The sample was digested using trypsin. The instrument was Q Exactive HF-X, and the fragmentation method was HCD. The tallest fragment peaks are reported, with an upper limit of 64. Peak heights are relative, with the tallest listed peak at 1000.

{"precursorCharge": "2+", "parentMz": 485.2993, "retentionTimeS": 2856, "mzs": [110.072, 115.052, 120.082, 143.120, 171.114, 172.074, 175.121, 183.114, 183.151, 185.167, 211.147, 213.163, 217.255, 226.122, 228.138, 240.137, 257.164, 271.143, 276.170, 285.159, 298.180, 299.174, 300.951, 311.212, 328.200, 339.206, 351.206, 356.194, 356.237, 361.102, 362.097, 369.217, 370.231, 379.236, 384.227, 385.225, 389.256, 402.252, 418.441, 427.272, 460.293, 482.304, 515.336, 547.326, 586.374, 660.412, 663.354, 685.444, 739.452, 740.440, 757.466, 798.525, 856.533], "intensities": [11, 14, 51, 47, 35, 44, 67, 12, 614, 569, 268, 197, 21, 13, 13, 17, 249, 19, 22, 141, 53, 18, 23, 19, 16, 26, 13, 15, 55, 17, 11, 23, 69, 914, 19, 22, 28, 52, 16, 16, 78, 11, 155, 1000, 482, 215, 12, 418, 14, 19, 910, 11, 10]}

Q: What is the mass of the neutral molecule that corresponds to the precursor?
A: Using (m/z − 1.00728) × 2, the mass is 968.584 Da.

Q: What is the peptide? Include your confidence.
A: GGGLVAINIR [90%]

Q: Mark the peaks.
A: 115.052 b2, 172.074 b3, 175.121 y1, 257.164 a4, 285.159 b4, 356.237 a5, 384.227 b5, 385.225 y3-NH3, 402.252 y3, 515.336 y4, 586.374 y5, 685.444 y6, 798.525 y7